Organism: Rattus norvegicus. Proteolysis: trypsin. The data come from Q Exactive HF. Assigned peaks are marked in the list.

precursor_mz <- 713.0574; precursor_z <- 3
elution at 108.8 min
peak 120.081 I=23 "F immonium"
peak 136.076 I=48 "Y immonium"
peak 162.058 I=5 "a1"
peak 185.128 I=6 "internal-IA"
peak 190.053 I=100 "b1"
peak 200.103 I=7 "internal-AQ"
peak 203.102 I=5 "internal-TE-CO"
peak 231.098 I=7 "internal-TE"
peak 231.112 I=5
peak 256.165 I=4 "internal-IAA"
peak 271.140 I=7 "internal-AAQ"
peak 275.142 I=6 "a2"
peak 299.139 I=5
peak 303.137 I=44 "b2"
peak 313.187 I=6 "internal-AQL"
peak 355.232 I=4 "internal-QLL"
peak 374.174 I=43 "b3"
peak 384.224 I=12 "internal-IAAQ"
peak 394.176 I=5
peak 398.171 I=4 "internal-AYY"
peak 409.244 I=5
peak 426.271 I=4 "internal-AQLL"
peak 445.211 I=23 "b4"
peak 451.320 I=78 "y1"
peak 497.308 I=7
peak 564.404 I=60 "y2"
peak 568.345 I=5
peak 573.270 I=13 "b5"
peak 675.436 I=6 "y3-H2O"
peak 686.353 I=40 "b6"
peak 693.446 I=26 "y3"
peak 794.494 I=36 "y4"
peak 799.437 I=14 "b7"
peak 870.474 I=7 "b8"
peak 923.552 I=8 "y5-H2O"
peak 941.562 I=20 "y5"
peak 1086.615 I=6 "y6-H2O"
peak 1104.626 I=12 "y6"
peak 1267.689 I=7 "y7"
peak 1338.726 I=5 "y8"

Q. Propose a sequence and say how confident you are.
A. (+42.01)-M(+15.99)IAAQLLAYYFTELK(+304.21)
Assignment confidence: very high

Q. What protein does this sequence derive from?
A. Hexokinase-1 (Hk1, P05708), residues 1 to 15.

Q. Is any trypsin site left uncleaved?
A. No, none.

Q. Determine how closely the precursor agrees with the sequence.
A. The m/z calculates to 713.0573, so the error is +0.1 ppm.

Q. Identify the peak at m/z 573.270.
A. At m/z 573.270: b5, corresponding to the first 5 residues (MIAAQ), charge 1+.